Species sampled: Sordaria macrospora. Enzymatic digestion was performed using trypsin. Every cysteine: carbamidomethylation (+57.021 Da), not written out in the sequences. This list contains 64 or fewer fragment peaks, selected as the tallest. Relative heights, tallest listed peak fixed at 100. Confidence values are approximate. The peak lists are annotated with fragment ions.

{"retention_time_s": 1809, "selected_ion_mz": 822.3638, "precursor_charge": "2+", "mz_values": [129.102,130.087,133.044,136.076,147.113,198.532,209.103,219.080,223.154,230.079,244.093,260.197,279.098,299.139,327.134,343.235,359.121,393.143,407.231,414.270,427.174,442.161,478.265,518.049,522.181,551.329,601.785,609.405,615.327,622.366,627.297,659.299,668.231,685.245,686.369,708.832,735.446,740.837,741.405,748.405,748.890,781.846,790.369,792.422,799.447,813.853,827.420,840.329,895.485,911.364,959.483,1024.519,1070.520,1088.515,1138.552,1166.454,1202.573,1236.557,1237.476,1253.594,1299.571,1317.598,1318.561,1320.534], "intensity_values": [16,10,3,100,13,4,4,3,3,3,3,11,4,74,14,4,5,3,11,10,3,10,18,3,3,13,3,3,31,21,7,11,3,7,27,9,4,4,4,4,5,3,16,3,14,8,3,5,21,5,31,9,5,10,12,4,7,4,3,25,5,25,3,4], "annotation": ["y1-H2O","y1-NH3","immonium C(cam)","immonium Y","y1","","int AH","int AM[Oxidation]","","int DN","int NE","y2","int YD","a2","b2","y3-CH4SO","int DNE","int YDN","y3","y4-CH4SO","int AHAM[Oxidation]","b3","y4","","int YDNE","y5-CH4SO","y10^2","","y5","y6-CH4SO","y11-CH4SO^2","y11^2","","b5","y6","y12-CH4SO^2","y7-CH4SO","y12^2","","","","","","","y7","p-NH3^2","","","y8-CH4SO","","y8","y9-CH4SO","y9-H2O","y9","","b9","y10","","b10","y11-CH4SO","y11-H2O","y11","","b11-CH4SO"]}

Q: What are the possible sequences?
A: YYDNECLAHAM[Oxidation]LK
Certainty: 0.99
Other candidates: none close

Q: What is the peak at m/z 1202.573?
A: The m/z 1202.573 peak is y10, meaning the last 10 residues (NECLAHAMLK), charge 1+.

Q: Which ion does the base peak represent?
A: For m/z 136.076, the assignment is immonium Y: the immonium ion of tyrosine.